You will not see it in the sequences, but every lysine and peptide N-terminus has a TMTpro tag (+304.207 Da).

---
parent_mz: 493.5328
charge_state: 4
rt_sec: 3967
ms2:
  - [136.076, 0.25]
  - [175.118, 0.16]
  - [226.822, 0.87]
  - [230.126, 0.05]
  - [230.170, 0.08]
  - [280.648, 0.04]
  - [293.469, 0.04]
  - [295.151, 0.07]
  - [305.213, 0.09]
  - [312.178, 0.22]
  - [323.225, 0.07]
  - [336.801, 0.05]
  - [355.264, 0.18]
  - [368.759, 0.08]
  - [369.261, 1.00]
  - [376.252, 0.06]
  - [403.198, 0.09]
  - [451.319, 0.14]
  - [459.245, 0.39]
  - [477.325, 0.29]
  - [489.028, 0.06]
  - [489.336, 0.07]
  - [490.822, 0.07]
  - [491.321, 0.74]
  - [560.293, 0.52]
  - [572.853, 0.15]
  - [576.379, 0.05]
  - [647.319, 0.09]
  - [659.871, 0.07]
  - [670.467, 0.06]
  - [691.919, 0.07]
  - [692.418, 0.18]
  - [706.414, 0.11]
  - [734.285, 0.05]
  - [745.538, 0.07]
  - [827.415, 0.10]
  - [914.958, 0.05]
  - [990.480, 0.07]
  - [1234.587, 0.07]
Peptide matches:
  KPFYD[-18.0106]GLTFHR, probability 85%
PTMs: dehydration on D5; Chemical formula: C82[13C]14H141N19[15N]4O21; Monoisotopic mass: 1970.1023 Da; Matched intensity: 60%; Backbone bonds with an ion: 7 of 10; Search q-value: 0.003; Protein's organism: Bdellovibrio bacteriovorus; Order not shown by the fragments: P2-F3, D5-L7
Assignments:
b1++ 369.261
b3++ 491.321
y4 560.293
y3 459.245
immonium Y 136.076
y2 312.178
y1 175.118
b4++ 572.853
b7++ 706.414
y7 827.415
whole tag 305.213
y10 1234.587
y2-NH3 295.151
y8 990.480
precursor-H2O++++ 489.028
y3++ 230.126
y4++ 280.648

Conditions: The proteins underwent trypsin digestion. The peptides were measured on Orbitrap Fusion Lumos.